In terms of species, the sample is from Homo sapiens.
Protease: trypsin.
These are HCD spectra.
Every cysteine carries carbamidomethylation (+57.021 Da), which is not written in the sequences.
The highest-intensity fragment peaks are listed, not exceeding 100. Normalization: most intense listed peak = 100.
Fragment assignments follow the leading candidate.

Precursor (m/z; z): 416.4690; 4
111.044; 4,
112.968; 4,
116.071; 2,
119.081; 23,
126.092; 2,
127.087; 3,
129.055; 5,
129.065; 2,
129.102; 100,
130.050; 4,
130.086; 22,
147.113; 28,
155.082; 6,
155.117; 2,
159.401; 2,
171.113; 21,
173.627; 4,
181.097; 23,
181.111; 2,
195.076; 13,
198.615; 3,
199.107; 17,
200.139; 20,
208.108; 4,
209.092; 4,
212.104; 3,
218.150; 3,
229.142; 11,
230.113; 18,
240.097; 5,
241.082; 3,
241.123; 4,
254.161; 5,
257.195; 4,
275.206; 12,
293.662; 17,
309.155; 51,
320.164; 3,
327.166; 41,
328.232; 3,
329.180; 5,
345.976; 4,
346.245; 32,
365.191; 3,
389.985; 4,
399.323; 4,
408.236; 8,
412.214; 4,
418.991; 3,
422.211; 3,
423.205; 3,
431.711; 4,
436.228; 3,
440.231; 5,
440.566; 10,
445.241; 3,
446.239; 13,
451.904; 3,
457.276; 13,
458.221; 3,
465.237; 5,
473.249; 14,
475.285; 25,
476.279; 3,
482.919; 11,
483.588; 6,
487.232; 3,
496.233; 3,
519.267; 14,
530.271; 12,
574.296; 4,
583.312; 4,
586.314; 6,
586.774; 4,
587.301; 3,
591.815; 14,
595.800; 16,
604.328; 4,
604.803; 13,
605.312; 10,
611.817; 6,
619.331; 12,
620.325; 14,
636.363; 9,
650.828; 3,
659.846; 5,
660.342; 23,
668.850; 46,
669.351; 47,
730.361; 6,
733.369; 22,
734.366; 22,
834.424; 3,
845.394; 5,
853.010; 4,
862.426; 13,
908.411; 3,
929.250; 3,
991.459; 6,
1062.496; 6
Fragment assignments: {"127.09": "internal PG-CO", "129.10": "y(1)-H2O", "130.09": "y(1)-NH3", "147.11": "y(1)", "155.08": "internal PG", "171.11": "a(2)", "173.63": "y(3)^2+", "181.10": "b(2)-H2O", "199.11": "b(2)", "200.14": "internal AK", "212.10": "internal PGG", "229.14": "y(4)-H2O^2+", "230.11": "internal TQ", "254.16": "internal PR", "257.20": "y(2)-H2O", "275.21": "y(2)", "293.66": "y(5)-H2O^2+", "309.16": "b(3)-H2O", "327.17": "b(3)", "328.23": "y(3)-H2O", "329.18": "internal EAK", "346.25": "y(3)", "408.24": "internal PGPR", "412.21": "precursor-NH3^4+", "436.23": "b(9)-NH3^2+", "446.24": "y(13)^3+", "457.28": "y(4)-H2O", "458.22": "internal EEAK", "465.24": "y(9)^2+", "473.25": "b(10)^2+", "475.29": "y(4)", "530.27": "b(11)^2+", "586.31": "y(5)-H2O", "587.30": "y(5)-NH3", "591.82": "y(11)^2+", "604.33": "y(5)", "611.82": "y(12)-NH3^2+", "620.33": "y(12)^2+", "659.85": "y(13)-H2O^2+", "660.34": "y(13)-NH3^2+", "668.85": "y(13)^2+", "669.35": "y(13)^2+ 13C"}
What it could be:
- PTQPGPRPGGNEEAKK, 0.99
PTMs: none; Chemical formula: C70H115N23O24; Calculated mass: 1661.8485 Da; Intensity explained: 67%; Residues the ladder does not order: P1-T2, P6-R7, P8-G10